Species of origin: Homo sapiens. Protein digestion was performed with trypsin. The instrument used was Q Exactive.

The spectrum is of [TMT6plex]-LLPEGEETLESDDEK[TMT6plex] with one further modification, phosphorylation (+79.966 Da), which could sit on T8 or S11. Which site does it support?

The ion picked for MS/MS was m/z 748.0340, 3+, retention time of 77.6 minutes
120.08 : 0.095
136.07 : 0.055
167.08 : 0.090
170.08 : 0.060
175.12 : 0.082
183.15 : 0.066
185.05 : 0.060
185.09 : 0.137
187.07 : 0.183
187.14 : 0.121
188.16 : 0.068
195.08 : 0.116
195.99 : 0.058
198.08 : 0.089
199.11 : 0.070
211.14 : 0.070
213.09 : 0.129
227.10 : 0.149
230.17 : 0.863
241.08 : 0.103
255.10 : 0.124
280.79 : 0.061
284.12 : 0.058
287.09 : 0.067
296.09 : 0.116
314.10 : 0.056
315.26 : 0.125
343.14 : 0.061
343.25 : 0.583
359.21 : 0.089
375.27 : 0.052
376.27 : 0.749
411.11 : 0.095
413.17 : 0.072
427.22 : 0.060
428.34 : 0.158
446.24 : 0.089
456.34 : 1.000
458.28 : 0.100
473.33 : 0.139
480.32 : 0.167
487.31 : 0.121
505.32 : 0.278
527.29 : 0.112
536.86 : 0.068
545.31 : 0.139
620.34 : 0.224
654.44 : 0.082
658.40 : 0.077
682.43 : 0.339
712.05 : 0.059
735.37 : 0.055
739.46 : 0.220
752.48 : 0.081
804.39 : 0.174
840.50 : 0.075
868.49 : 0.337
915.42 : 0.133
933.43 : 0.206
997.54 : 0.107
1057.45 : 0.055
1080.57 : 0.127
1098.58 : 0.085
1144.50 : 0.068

Site = S11; peptide = [TMT6plex]-LLPEGEETLES[Phospho]DDEK[TMT6plex]. Fits S11, not T8: b8+ at 1098.58 and y7+ at 1144.50.

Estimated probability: 99%
Peak annotations: 456.34: b2+; 230.17: cleaved tag; 376.27: y1+; 343.25: b1+; 682.43: b4+; 868.49: b6+; 505.32: y2+; 620.34: y3+; 739.46: b5+; 933.43: y6-H3PO4+; 187.07: int(EG); 804.39: y5-H3PO4+; 428.34: a2+; 227.10: int(PE); 1080.57: b8-H2O+; 315.26: a1+; 487.31: y2-H2O+; 997.54: b7+; 1098.58: b8+; 654.44: a4+; 840.50: a6+; 413.17: int(PEGE); 211.14: int(LP); 199.11: int(PE-CO); 1144.50: y7+; 183.15: int(LP-CO); 284.12: int(PEG); 735.37: y4+